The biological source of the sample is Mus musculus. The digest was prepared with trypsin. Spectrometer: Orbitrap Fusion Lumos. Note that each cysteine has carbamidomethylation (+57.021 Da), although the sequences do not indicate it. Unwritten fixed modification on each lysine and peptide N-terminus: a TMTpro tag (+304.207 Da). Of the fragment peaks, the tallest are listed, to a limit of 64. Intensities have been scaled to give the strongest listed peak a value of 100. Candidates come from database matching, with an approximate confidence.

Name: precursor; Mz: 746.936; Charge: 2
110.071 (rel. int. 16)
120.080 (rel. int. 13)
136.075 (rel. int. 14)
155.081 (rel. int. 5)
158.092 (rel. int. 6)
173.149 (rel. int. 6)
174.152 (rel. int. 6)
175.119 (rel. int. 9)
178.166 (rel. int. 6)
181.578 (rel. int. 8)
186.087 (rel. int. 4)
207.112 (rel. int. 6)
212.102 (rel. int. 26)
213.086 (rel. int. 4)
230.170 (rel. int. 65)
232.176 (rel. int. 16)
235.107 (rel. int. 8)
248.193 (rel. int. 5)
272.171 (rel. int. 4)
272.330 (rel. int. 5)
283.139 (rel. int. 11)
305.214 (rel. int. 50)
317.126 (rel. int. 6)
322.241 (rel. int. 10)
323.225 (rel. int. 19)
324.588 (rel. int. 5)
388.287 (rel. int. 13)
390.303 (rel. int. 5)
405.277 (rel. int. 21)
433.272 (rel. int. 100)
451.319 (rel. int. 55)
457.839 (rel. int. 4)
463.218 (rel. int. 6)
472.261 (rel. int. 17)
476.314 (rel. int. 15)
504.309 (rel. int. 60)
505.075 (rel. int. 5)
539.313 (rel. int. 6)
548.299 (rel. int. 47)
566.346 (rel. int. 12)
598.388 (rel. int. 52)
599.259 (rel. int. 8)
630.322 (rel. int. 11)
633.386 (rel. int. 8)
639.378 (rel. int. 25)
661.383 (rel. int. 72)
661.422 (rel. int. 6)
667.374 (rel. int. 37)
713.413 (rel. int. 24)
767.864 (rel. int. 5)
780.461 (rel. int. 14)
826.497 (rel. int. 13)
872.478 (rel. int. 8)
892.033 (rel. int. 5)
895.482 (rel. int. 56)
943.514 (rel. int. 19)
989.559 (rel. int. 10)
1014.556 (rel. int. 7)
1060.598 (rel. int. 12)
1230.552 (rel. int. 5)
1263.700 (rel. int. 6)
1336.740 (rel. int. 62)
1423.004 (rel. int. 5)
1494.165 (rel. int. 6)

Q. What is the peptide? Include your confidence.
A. QAYLDFK
Certainty: 0.99

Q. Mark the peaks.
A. imm F = 120.080, imm Y = 136.075, int AY-CO = 207.112, int AY = 235.107, intact tag = 305.214, a1 = 405.277, b1 = 433.272, y1 = 451.319, int AYLD = 463.218, a2 = 476.314, b2 = 504.309, y2 = 598.388, a3 = 639.378, b3 = 667.374, y3 = 713.413, b4 = 780.461, y4 = 826.497, b5 = 895.482, y5 = 989.559, y6 = 1060.598

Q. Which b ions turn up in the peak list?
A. b1, b2, b3, b4 and b5.